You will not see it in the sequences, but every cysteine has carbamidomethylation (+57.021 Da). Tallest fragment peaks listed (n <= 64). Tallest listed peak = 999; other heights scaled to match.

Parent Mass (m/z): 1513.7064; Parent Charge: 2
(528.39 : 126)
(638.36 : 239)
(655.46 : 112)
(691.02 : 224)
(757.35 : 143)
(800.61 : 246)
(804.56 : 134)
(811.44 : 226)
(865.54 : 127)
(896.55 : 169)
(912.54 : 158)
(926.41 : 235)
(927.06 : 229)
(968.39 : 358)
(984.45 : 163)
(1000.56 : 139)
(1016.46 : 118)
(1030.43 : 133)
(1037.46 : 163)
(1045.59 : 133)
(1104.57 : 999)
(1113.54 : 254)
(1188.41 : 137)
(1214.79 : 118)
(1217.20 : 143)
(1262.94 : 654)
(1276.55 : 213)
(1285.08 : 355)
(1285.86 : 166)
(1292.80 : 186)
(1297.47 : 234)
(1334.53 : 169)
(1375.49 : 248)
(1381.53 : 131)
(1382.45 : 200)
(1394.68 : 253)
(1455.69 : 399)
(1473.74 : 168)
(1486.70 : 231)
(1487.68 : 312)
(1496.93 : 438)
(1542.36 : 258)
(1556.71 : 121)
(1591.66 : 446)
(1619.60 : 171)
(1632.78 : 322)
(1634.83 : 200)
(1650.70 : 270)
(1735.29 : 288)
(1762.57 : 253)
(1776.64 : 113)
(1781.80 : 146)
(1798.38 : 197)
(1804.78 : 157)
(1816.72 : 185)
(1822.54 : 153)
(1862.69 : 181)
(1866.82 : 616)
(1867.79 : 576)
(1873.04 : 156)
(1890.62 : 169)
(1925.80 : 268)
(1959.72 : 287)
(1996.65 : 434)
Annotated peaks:
* 968.39 = y8+
* 1632.78 = y14+
* 1866.82 = y16+ +PH
* 1285.08 = y22++
* 1334.53 = y23++ +V
* 800.61 = b7+
* 1000.56 = b9+ +AE
* 1394.68 = b12+ +CPH
* 1873.04 = b16+
* 1925.80 = b17-H2O+
* 1867.79 = y16+ iso1
Call: MINVQDVAECPHFSPFADELTDYVTK (good)
Mods: only the fixed ones
Chemical formula: C134H200N32O44S2
Bonds covered: 8 of 25
Measured neutral mass: 3025.398 Da
Residues the ladder does not order: M1-N3, Q5-V7, A8-E9, P11-H12, F13-F16, A17-D18, E19-K26

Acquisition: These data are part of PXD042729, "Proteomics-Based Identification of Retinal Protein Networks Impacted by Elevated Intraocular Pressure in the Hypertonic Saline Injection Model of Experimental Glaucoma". The sample analysed here came from Rattus norvegicus. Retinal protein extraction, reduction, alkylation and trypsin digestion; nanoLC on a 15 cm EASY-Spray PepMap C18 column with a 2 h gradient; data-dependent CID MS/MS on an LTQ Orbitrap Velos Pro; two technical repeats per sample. Conditions of this sample: strain: Brown Norway; material: retina. Enzyme: trypsin. Analysis was carried out on LTQ Orbitrap Velos. Fragment tolerance: 0.5 m/z.